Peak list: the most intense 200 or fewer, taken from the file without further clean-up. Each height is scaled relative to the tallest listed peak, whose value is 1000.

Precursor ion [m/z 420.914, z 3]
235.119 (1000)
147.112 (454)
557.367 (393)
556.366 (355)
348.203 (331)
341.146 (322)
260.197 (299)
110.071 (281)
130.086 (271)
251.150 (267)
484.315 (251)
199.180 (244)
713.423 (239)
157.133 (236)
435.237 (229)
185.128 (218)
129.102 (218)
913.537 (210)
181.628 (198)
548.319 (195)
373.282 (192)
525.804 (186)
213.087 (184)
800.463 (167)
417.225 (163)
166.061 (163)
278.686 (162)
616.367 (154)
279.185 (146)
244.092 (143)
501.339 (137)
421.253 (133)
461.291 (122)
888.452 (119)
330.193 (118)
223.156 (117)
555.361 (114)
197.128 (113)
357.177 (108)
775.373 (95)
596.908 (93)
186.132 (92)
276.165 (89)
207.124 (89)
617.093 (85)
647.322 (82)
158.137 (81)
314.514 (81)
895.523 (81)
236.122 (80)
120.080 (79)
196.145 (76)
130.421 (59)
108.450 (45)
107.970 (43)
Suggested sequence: LPHLSPDQILK
Confidence: very high
Mods: none; Chemical formula: C58H97N15O16; Share of listed intensity explained: 46%; Measured neutral mass: 1259.720 Da
Annotated peaks:
mz,ion
147.112,y1+
260.197,y2+
373.282,y3+
501.339,y4+
616.367,y5+
713.423,y6+
800.463,y7+
913.537,y8+
525.804,y9++
348.203,b3+
461.291,b4+
548.319,b5+
888.452,b8+
129.102,y1-H2O+
130.086,y1-NH3+
484.315,y4-NH3+
895.523,y8-H2O+
330.193,b3-H2O+
341.146,int(PDQ)
357.177,int(DQI)
435.237,int(PHLS)
110.071,H immonium

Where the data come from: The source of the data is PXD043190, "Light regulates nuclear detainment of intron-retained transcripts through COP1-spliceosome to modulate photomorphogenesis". Origin (species): Arabidopsis thaliana. Conditions of this sample: genotype: DCS2 overexpression (YFP tag); treatment: immunoprecipitation bait DCS2 (YFP tag). The proteins had been digested by trypsin. Fragmentation: HCD; instrument: Orbitrap Fusion.